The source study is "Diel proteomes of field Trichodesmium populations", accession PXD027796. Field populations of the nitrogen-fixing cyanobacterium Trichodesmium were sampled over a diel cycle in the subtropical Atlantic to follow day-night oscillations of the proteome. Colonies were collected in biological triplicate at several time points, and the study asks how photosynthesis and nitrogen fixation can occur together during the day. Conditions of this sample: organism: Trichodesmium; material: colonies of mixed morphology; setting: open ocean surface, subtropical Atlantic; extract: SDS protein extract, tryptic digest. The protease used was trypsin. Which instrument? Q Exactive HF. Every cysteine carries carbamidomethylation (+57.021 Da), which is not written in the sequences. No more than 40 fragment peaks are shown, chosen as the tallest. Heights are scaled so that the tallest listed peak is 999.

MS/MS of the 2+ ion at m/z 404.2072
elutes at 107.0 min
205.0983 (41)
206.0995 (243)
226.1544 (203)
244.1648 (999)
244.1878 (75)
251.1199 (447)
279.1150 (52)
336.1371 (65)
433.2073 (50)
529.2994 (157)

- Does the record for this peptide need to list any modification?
  Nope.

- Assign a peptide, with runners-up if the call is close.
  * MFGIDPK	fairly high, 90%

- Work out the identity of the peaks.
  244.1648 y2
529.2994 y5
279.1150 b2
336.1371 b3
226.1544 y2-H2O
251.1199 a2
205.0983 internal-FG
433.2073 internal-FGID